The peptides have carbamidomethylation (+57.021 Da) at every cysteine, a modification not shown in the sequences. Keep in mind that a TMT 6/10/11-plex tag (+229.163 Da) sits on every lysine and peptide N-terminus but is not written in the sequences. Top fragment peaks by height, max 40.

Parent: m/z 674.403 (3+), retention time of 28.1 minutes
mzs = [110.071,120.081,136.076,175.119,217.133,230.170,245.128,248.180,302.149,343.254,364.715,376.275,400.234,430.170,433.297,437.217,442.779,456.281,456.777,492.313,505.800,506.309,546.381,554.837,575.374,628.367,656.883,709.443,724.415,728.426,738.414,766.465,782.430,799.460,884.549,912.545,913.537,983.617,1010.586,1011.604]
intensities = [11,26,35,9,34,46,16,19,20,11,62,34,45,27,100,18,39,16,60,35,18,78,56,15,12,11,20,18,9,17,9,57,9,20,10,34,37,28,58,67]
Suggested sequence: NRLDAIVPFGYLGK [0.99]
Mods: only the fixed ones
Formula: C89[13C]8H155N21[15N]2O23
Calculated mass: 2020.1875 Da
Neutral mass: 2020.187 Da
Peak labels: Imm-F 120.081; Imm-Y 136.076; int PF-CO 217.133; intact tag 230.170; int PF 245.128; int PFG 302.149; b4++ 364.715; y1 376.275; b5++ 400.234; y2 433.297; b6++ 456.777; y7++ 505.800; b7++ 506.309; y3 546.381; b8++ 554.837; b9++ 628.367; b10++ 656.883; y4 709.443; b4 728.426; b11++ 738.414; y5 766.465; b5-NH3 782.430; b5 799.460; a6 884.549; b6 912.545; y6 913.537; y7 1010.586

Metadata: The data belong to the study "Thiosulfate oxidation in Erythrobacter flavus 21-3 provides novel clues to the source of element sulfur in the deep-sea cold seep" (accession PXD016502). Material from Qipengyuania flava was analysed. Protease used: trypsin. MS instrument: Q Exactive Plus | fragmentation: HCD.